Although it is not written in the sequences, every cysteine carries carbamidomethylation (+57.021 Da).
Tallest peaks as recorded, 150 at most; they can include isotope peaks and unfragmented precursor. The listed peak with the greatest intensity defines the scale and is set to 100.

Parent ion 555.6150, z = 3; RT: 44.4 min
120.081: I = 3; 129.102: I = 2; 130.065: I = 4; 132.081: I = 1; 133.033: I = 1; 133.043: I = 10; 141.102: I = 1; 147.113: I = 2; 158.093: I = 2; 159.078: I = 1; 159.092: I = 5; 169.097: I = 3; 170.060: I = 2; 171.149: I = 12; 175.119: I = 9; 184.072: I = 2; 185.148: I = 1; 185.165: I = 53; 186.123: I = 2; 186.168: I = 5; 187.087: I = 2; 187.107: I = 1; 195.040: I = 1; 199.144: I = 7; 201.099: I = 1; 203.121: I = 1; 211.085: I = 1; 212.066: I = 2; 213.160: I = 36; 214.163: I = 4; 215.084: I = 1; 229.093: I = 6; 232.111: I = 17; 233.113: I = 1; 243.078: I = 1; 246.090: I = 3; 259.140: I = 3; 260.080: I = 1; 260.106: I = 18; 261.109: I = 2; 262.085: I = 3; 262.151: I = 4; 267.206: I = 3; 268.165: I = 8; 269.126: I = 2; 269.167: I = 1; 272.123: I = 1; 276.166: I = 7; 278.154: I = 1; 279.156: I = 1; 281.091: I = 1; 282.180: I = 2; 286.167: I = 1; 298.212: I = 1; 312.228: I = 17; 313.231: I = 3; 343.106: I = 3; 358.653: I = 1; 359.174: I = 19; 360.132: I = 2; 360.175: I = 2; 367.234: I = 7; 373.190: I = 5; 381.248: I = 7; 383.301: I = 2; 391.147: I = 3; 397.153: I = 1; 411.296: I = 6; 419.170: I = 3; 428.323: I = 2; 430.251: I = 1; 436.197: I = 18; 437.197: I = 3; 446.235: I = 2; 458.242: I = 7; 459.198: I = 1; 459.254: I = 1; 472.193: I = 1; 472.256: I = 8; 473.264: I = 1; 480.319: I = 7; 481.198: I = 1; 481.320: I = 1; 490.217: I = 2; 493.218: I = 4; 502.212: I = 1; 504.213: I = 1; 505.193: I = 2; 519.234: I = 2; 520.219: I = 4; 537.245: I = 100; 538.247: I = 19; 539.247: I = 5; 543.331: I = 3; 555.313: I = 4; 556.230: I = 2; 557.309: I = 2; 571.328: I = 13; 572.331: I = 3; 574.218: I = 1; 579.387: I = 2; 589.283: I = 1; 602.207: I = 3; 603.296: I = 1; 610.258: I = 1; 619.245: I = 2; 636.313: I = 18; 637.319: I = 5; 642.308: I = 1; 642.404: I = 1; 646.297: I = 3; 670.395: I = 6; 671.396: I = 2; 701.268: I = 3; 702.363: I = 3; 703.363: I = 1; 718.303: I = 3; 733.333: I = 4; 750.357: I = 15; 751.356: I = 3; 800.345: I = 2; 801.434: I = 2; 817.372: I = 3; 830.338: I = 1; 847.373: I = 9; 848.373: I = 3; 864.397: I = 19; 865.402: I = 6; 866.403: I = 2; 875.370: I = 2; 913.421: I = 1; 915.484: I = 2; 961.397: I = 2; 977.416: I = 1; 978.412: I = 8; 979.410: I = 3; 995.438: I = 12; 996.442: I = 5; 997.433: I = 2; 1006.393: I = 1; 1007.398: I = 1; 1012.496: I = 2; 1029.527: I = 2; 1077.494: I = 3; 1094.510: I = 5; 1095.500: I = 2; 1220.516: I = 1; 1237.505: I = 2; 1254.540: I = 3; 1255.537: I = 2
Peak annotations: {"133.043": "Imm-C(cam)", "158.093": "y1-NH3", "171.149": "internal VV-CO", "175.119": "y1", "185.165": "a2", "186.168": "a2 isotope", "199.144": "internal VV", "201.099": "internal NN-CO", "213.160": "b2", "214.163": "b2 isotope", "229.093": "internal NN", "232.111": "internal VC-CO", "233.113": "internal VC-CO isotope", "246.090": "internal MN", "259.140": "y2-NH3", "260.106": "internal VC", "261.109": "internal VC isotope", "262.085": "internal TC", "269.126": "y4++", "276.166": "y2", "298.212": "internal VVV", "312.228": "b3", "313.231": "b3 isotope", "359.174": "internal VVC", "360.132": "internal MNN", "360.175": "internal VVC isotope", "383.301": "a4", "391.147": "internal CVM", "411.296": "b4", "419.170": "y3-NH3", "436.197": "y3", "437.197": "y3 isotope", "458.242": "internal VVVC", "490.217": "internal VCVM", "505.193": "internal CVMN", "519.234": "y4-H2O", "520.219": "y4-NH3", "537.245": "y4", "538.247": "y4 isotope", "539.247": "y4 2nd isotope", "543.331": "a5", "571.328": "b5", "572.331": "b5 isotope", "636.313": "y5", "637.319": "y5 isotope", "642.404": "a6", "670.395": "b6", "671.396": "b6 isotope", "733.333": "y6-NH3", "750.357": "y6", "751.356": "y6 isotope", "801.434": "b7", "847.373": "y7-NH3", "848.373": "y7-NH3 isotope", "864.397": "y7", "865.402": "y7 isotope", "866.403": "y7 2nd isotope", "915.484": "b8", "978.412": "y8-NH3", "979.410": "y8-NH3 isotope", "995.438": "y8", "996.442": "y8 isotope", "1012.496": "b9-NH3", "1029.527": "b9", "1094.510": "y9", "1237.505": "y10-NH3", "1254.540": "y10", "1255.537": "y10 isotope"}
Candidate sequences:
1) LVVVCVMNNVTCTR | 0.99
Mods: only the fixed ones | Chemical formula: C68H121N21O21S3 | Calculated mass: 1663.8208 Da | Error: +1.4 ppm | Share of listed intensity explained: 78% | Cleavages seen: 12 of 13 | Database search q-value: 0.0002 | Measured neutral mass: 1663.823 Da | Residues whose order the peaks leave open: L1-V2

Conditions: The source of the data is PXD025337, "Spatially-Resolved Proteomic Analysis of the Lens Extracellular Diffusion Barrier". Species: Bos taurus. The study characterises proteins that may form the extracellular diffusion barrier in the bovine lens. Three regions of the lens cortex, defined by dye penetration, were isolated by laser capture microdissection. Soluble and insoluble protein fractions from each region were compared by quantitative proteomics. The sample: material: lens cortex (laser capture microdissected). Proteins were proteolysed with trypsin. Acquisition details: instrument Q Exactive Plus, fragmentation HCD.